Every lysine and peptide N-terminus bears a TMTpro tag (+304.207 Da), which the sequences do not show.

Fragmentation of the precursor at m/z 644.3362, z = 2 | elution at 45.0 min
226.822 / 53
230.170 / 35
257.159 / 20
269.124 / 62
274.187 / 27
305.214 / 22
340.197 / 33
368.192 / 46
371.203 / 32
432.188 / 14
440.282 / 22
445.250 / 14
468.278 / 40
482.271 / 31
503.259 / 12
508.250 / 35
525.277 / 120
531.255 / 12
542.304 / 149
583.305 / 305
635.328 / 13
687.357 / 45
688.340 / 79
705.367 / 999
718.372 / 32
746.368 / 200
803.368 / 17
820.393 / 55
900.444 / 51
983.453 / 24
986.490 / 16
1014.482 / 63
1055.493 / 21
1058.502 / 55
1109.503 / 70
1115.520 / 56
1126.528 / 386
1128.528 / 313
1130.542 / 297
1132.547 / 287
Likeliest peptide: YDYPGNVR
Certainty: confident
Other candidates: -
PTMs: only the fixed ones
Mass error: -0.1 ppm
Share of listed intensity explained: 58%
Source protein: Regulator protein pilR (pilR, Q6MMW0)
Protein's organism: Bdellovibrio bacteriovorus
Measured neutral mass: 1286.658 Da
Order not shown by the fragments: V7-R8
Fragment assignments:
mz,ion
274.19,y2
445.25,y4
542.30,y5
705.37,y6
820.39,y7
468.28,b1
583.31,b2
746.37,b3
900.44,b5
1014.48,b6
257.16,y2-NH3
371.20,y3-NH3
525.28,y5-NH3
688.34,y6-NH3
803.37,y7-NH3
440.28,a1
718.37,a3
986.49,a6
635.33,prec-H2O 2+
269.12,int. PGN
368.19,int. PGNV
432.19,int. YPGN
305.21,tag ion

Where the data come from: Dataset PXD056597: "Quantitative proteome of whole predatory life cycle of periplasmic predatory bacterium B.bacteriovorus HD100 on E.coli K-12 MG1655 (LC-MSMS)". This sample is of Bdellovibrio bacteriovorus HD100 origin. Proteolysis: trypsin. The data come from Orbitrap Fusion Lumos.